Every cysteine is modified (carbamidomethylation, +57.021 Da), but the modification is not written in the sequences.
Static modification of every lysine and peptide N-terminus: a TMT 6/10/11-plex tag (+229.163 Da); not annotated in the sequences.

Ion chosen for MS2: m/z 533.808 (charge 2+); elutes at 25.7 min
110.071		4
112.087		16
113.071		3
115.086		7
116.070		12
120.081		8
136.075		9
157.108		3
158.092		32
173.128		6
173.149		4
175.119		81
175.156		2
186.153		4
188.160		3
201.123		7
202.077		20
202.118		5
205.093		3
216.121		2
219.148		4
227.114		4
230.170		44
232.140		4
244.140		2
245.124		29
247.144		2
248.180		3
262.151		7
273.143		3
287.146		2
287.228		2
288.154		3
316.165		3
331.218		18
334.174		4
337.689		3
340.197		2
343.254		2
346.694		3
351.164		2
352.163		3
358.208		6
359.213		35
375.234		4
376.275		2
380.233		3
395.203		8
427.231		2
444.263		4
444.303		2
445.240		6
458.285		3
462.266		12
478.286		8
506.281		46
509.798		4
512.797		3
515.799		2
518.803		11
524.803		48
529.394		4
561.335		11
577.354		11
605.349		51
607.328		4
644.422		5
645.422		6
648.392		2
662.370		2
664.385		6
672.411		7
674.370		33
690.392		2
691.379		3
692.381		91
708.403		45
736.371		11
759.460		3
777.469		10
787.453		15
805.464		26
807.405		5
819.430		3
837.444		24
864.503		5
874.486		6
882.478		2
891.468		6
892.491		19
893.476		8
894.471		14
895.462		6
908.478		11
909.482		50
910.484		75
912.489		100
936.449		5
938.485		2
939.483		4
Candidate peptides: {"EFVSLSR": "confident"}
PTMs: only the fixed ones
Chemical formula: C45[13C]4H80N11[15N]O14
Matched intensity: 60%
Protein match: Ribonuclease R (rnr, A0A411DS81)
Residues: 468-474
Cleavage: one end was not made by the enzyme
Residues whose order the peaks leave open: none
Annotated peaks:
  112.087 immonium R-NH3
  120.081 immonium F
  157.108 y1-H2O
  158.092 y1-NH3
  173.128 internal SL-CO
  175.119 y1
  201.123 internal SL
  219.148 internal FV-CO
  230.170 tag ion
  244.140 y2-H2O
  245.124 y2-NH3
  247.144 internal FV
  262.151 y2
  288.154 internal SLS
  316.165 internal FVS-H2O
  331.218 a1
  334.174 internal FVS
  358.208 y3-NH3
  359.213 b1
  375.234 y3
  445.240 y4-NH3
  462.266 y4
  478.286 a2
  506.281 b2
  524.803 precursor-H2O²⁺
  561.335 y5
  577.354 a3
  605.349 b3
  664.385 a4
  674.370 b4-H2O
  690.392 y6-H2O
  691.379 y6-NH3
  692.381 b4
  708.403 y6
  777.469 a5
  787.453 b5-H2O
  805.464 b5
  864.503 a6
  874.486 b6-H2O
  892.491 b6

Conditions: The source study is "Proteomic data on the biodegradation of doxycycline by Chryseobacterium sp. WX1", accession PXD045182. The sample under study is from Chryseobacterium sp. P567. Sample details: strain: WX1; material: cells; time: 24 h; medium: doxycycline degradation medium. Proteins were digested with trypsin. Mass spectrometer: Orbitrap Exploris 480. Fragmentation method: HCD.